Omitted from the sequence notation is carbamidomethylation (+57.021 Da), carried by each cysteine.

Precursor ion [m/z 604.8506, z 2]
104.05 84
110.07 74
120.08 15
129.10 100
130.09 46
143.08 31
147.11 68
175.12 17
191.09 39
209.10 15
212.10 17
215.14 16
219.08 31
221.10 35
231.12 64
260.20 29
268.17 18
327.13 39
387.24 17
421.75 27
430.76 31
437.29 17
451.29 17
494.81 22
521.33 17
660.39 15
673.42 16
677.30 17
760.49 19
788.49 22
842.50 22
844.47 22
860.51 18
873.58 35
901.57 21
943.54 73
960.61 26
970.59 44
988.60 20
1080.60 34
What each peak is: 221.10 (y2 +MA) | 844.47 (y8) | 943.54 (y9 +V) | 1080.60 (y10 +H) | 521.33 (b4) | 788.49 (b7 +PGL) | 901.57 (b8 +L) | 451.29 (b8^2+) | 988.60 (b9 +S) | 494.81 (b9^2+) | 970.59 (b9-H2O) | 760.49 (a7) | 873.58 (a8) | 960.61 (a9) | 268.17 (internal PGL) | 104.05 (Imm-M) | 110.07 (Imm-H)
Possible sequences:
1. KHVRPGLLSMA (0.99)
Monoisotopic mass: 1207.6859 Da
Matched intensity: 45%
Backbone bonds with an ion: 7 of 10
From protein: Peptidyl-prolyl cis-trans isomerase, mitochondrial (csr-1, P10255)
Residues: 146-156
Order not fixed by the main ion series: P5-L7, M10-A11

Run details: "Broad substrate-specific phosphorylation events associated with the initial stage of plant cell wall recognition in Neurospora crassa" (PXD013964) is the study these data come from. The sample analysed here came from Neurospora crassa. Sample conditions: strain: FGSC 2489; genotype: wild type; medium: Vogel's salts, pre-grown on 2% sucrose; treatment: glucomannodextrins; dose: 2 mM; time: 2 minute. Digestion: trypsin. Acquisition instrument: Q Exactive.